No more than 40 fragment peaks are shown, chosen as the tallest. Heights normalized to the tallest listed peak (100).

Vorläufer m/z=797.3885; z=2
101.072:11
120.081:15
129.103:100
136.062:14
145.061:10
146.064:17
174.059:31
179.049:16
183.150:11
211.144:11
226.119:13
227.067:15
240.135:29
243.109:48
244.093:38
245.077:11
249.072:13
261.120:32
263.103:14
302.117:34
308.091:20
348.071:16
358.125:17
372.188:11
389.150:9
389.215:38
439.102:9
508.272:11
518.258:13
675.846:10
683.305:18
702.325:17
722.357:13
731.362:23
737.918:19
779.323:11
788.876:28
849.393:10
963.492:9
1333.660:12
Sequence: [+42.0106]-MQSNKAFNLEKQN [0.99]
Modifications: acetylation on the N-terminus | Elemental formula: C67H108N20O23S | Precursor mass error: +0.5 ppm | Backbone bonds with an ion: 10 of 12 | Protein match: Non-POU domain-containing octamer-binding protein (Nono, Q99K48) | Position in protein: 1-13 | Taxon: Mus musculus | Neutral mass: 1592.762 Da | Order taken from the database: N4-K5, N8-L9
Matched peaks:
101.072:11 (Imm-Q)
120.081:15 (Imm-F)
129.103:100 (unassigned)
136.062:14 (unassigned)
145.061:10 (unassigned)
146.064:17 (a(1))
174.059:31 (b(1))
179.049:16 (unassigned)
183.150:11 (unassigned)
211.144:11 (unassigned)
226.119:13 (unassigned)
227.067:15 (unassigned)
240.135:29 (unassigned)
243.109:48 (y(2)-H2O)
244.093:38 (y(2)-NH3)
245.077:11 (unassigned)
249.072:13 (unassigned)
261.120:32 (y(2))
263.103:14 (unassigned)
302.117:34 (b(2))
308.091:20 (unassigned)
348.071:16 (unassigned)
358.125:17 (unassigned)
372.188:11 (y(3)-NH3)
389.150:9 (b(3))
389.215:38 (y(3))
439.102:9 (unassigned)
508.272:11 (unassigned)
518.258:13 (y(4))
675.846:10 (unassigned)
683.305:18 (unassigned)
702.325:17 (b(6))
722.357:13 (b(12)-H2O^2+)
731.362:23 (b(12)^2+)
737.918:19 (unassigned)
779.323:11 (unassigned)
788.876:28 (precursor-NH3^2+)
849.393:10 (b(7))
963.492:9 (y(8))
1333.660:12 (b(11))

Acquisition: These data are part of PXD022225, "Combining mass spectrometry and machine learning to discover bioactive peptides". The sample comes from Mus musculus. A protease was not used on the sample before the peptides were measured. Ions fragmented via HCD.